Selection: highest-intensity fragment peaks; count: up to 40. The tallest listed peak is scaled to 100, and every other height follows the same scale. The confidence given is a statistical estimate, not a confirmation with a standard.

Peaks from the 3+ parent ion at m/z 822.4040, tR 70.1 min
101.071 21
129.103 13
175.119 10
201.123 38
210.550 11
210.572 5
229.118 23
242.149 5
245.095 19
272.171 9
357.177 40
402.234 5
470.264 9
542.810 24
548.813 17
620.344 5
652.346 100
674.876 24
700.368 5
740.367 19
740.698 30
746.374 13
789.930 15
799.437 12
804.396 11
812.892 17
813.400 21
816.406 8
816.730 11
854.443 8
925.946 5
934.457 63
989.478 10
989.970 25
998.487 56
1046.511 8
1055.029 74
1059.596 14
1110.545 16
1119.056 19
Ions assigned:
y17^2: 1055.029
y15^2: 934.457
y16^2: 998.487
b3: 357.177
a2: 201.123
y16-17^2: 989.970
b2: 229.118
imm. Q: 101.071
y18^2: 1119.056
y18-17^2: 1110.545
y18^3: 746.374
y1-18: 129.103
p-17^3: 816.730
y16-18^2: 989.478
b4: 470.264
y14^2: 854.443
p-18^3: 816.406
y17-17^2: 1046.511
LQ internal: 242.149
y15-17^2: 925.946
Top hit: DLQLQC[Carbamidomethyl]EANVRELHQLQNEK
Est. probability: 90%
Elemental formula: C102H169N33O36S | Theoretical neutral mass: 2464.2129 Da | Mass error: -9.2 ppm | Intensity explained: 56% | Bond coverage: 5 of 19 | Species: Homo sapiens | Measured neutral mass: 2464.190 Da | Order not fixed by the main ion series: D1-L2, E7-K20

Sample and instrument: This sample is of Homo sapiens origin. The sample: material: cultured breast cancer cells. The proteins were cleaved with trypsin. Fragmentation technique: HCD.